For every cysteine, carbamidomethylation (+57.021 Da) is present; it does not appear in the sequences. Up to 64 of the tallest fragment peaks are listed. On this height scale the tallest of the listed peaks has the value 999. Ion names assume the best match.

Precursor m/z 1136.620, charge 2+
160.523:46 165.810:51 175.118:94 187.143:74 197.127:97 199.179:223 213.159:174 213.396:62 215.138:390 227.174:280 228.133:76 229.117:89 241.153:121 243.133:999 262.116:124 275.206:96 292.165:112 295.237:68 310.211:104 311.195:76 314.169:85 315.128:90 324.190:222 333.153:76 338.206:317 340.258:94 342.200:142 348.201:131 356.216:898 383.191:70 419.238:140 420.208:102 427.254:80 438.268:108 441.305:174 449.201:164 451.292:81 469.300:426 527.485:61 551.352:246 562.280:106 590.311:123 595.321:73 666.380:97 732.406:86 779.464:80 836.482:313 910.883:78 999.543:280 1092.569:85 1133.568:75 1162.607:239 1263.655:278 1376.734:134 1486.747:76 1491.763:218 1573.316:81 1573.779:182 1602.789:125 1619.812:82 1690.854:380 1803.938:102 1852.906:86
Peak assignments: 199.179 internal LI-28; 215.138 a2; 227.174 internal LI; 229.117 internal DL; 243.133 b2; 275.206 y2; 292.165 internal YK; 315.128 internal AQD; 338.206 b3-18; 340.258 internal LIL; 342.200 internal LDL; 356.216 b3; 438.268 y3; 441.305 a4; 449.201 internal YGLD; 451.292 b4-18; 469.300 b4; 551.352 y4; 666.380 y5; 779.464 y6; 836.482 y7; 999.543 y8; 1162.607 y9; 1263.655 y10; 1376.734 y11; 1491.763 y12; 1602.789 y13-17; 1619.812 y13; 1690.854 y14; 1803.938 y15
Best match: ELILIAQDLTYYGLDLYKK, 0.99
Mods: none
Molecular formula: C108H170N22O31
Theoretical neutral mass: 2271.2402 Da
Matched intensity: 70%
Bonds covered: 16 of 18
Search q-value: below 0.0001
Protein match: Ribosomal protein uS12 methylthiotransferase RimO (rimO, A5FA30)
Residues: 190-208
Protein's organism: Flavobacterium johnsoniae
Residues whose order the peaks leave open: E1-L2

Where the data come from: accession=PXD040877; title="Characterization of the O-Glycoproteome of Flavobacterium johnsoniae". Species of origin: Flavobacterium johnsoniae UW101. The sample: strain: UW101; material: soluble fraction; extract: SDS-PAGE gel bands, trypsin digest. The digestion used trypsin. Mass spectrometer used: Orbitrap Fusion Lumos.